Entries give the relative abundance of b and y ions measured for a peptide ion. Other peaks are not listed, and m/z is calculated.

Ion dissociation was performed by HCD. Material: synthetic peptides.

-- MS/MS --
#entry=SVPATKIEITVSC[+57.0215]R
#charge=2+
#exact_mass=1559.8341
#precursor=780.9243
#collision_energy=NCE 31
ProductMz | Rel. Int. | annotation
:--- | :--- | :---
175.119 | 7 | y1
187.108 | 4 | b2
284.160 | 1 | b3
422.182 | 5 | y3
521.250 | 3 | y4
553.305 | 5 | y9(2+)
603.829 | 8 | y10(2+)
622.298 | 11 | y5
639.348 | 3 | y11(2+)
687.874 | 100 | y12(2+)
697.424 | 2 | b7
735.382 | 10 | y6
737.408 | 2 | y13(2+)
826.467 | 2 | b8
864.424 | 29 | y7
977.508 | 26 | y8
1105.603 | 10 | y9
1206.651 | 8 | y10
1277.688 | 4 | y11
1374.741 | 11 | y12

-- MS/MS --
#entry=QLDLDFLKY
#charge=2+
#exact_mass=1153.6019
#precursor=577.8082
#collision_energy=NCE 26
ProductMz | Rel. Int. | annotation
:--- | :--- | :---
182.081 | 48 | y1
242.150 | 25 | b2
310.176 | 88 | y2
357.177 | 7 | b3
399.723 | 4 | y6(2+)
423.260 | 24 | y3
457.237 | 4 | y7(2+)
470.261 | 3 | b4
487.271 | 9 | b8(2+)
513.779 | 1 | y8(2+)
570.329 | 53 | y4
585.288 | 5 | b5
685.356 | 92 | y5
732.356 | 11 | b6
798.440 | 28 | y6
845.440 | 16 | b7
913.467 | 100 | y7
973.535 | 1 | b8
1026.551 | 12 | y8

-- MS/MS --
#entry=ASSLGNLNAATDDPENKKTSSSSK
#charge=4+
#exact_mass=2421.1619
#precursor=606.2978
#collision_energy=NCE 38
ProductMz | Rel. Int. | annotation
:--- | :--- | :---
147.113 | 10 | y1
159.076 | 19 | b2
161.092 | 1 | y3(2+)
234.145 | 11 | y2
246.108 | 4 | b3
321.177 | 8 | y3
359.193 | 1 | b4
362.695 | 1 | y7(2+)
398.210 | 4 | y11(3+)
408.209 | 9 | y4
416.214 | 1 | b5
483.764 | 7 | y9(2+)
495.241 | 14 | y5
508.578 | 2 | y14(3+)
530.257 | 5 | b6
548.286 | 3 | y10(2+)
596.289 | 19 | y6
596.812 | 100 | y11(2+)
643.341 | 4 | b7
654.326 | 22 | y12(2+)
711.839 | 13 | y13(2+)
724.384 | 17 | y7
726.361 | 1 | y21(3+)
757.384 | 3 | b8
762.363 | 35 | y14(2+)
797.881 | 25 | y15(2+)
828.421 | 3 | b9
833.400 | 17 | y16(2+)
852.479 | 6 | y8
890.421 | 9 | y17(2+)
946.963 | 2 | y18(2+)
966.521 | 7 | y9
1032.496 | 4 | y20(2+)
1095.564 | 3 | y10
1192.617 | 15 | y11
1307.644 | 3 | y12
1422.671 | 2 | y13

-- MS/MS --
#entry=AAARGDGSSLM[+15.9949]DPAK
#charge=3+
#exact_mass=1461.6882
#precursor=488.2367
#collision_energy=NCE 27
ProductMz | Rel. Int. | annotation
:--- | :--- | :---
143.081 | 23 | b2
147.113 | 41 | y1
315.203 | 28 | y3
345.678 | 16 | y6(2+)
389.194 | 22 | y7(2+)
430.230 | 16 | y4
461.221 | 17 | y9(2+)
542.268 | 17 | b6
577.265 | 100 | y5
599.290 | 33 | b7
625.296 | 23 | y12(2+)
660.814 | 59 | y13(2+)
686.322 | 17 | b8
690.349 | 32 | y6
696.333 | 41 | y14(2+)
773.354 | 30 | b9
777.381 | 19 | y7

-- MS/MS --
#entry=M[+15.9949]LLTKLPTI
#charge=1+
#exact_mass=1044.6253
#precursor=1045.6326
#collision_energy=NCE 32
ProductMz | Rel. Int. | annotation
:--- | :--- | :---
233.150 | 1 | y2
261.127 | 46 | b2
330.202 | 21 | y3
374.211 | 70 | b3
443.286 | 7 | y4
475.258 | 39 | b4
571.381 | 9 | y5
603.353 | 24 | b5
672.429 | 6 | y6
716.438 | 100 | b6
785.513 | 2 | y7
914.538 | 2 | b8

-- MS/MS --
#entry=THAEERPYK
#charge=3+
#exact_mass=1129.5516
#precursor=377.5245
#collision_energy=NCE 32
ProductMz | Rel. Int. | annotation
:--- | :--- | :---
147.113 | 100 | y1
239.114 | 61 | b2
310.151 | 18 | b3
362.672 | 16 | b6(2+)
407.229 | 23 | y3
411.199 | 14 | b7(2+)
411.211 | 14 | y6(2+)
446.730 | 25 | y7(2+)
692.373 | 32 | y5
821.415 | 21 | y6

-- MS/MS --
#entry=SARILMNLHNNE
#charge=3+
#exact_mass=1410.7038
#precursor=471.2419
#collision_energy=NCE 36
ProductMz | Rel. Int. | annotation
:--- | :--- | :---
148.060 | 21 | y1
158.092 | 3 | b3(2+)
159.076 | 9 | b2
214.634 | 3 | b4(2+)
271.176 | 4 | b5(2+)
315.178 | 59 | b3
376.146 | 4 | y3
393.718 | 2 | b7(2+)
428.262 | 59 | b4
450.260 | 2 | b8(2+)
513.205 | 9 | y4
518.790 | 9 | b9(2+)
541.346 | 100 | b5
575.811 | 11 | b10(2+)
626.289 | 2 | y5
632.833 | 3 | b11(2+)
672.386 | 22 | b6
740.332 | 5 | y6
786.429 | 41 | b7
899.513 | 43 | b8

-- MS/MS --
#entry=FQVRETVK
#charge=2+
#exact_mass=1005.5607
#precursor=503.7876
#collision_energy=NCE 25
ProductMz | Rel. Int. | annotation
:--- | :--- | :---
147.113 | 67 | y1
246.181 | 13 | y2
276.134 | 26 | b2
347.229 | 14 | y3
375.203 | 3 | b3
381.201 | 12 | b6(2+)
430.253 | 12 | y7(2+)
476.271 | 3 | y4
531.304 | 4 | b4
632.373 | 9 | y5
660.346 | 16 | b5
731.441 | 31 | y6
761.394 | 29 | b6
859.500 | 4 | y7
860.462 | 100 | b7

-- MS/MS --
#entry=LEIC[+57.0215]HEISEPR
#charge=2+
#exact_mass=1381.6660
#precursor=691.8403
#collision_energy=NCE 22
ProductMz | Rel. Int. | annotation
:--- | :--- | :---
175.119 | 30 | y1
243.134 | 29 | b2
272.172 | 93 | y2
356.218 | 17 | b3
488.246 | 24 | y4
514.235 | 56 | y8(2+)
570.777 | 100 | y9(2+)
601.330 | 31 | y5
635.298 | 33 | y10(2+)
653.308 | 17 | b5
730.373 | 34 | y6
782.350 | 20 | b6
867.432 | 44 | y7
895.434 | 34 | b7
1027.463 | 23 | y8
1111.509 | 52 | b9
1140.547 | 19 | y9

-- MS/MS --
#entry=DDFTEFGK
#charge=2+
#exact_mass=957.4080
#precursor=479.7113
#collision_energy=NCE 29
ProductMz | Rel. Int. | annotation
:--- | :--- | :---
147.113 | 11 | y1
204.134 | 32 | y2
231.061 | 49 | b2
351.203 | 57 | y3
364.684 | 11 | y6(2+)
378.130 | 3 | b3
479.177 | 4 | b4
480.245 | 38 | y4
581.293 | 100 | y5
728.361 | 90 | y6
843.388 | 6 | y7

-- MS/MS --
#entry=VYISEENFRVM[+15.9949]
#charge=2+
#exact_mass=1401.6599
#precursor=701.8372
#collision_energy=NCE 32
ProductMz | Rel. Int. | annotation
:--- | :--- | :---
166.053 | 7 | y1
263.139 | 100 | b2
265.122 | 7 | y2
341.671 | 1 | y5(2+)
376.223 | 6 | b3
406.192 | 1 | y6(2+)
421.223 | 12 | y3
463.255 | 2 | b4
470.713 | 1 | y7(2+)
514.229 | 1 | y8(2+)
568.291 | 9 | y4
570.771 | 1 | y9(2+)
592.298 | 1 | b5
652.303 | 1 | y10(2+)
682.334 | 15 | y5
721.340 | 1 | b6
811.377 | 20 | y6
940.419 | 17 | y7
1027.451 | 71 | y8
1138.553 | 3 | b9
1140.535 | 31 | y9
1237.621 | 1 | b10
1303.599 | 3 | y10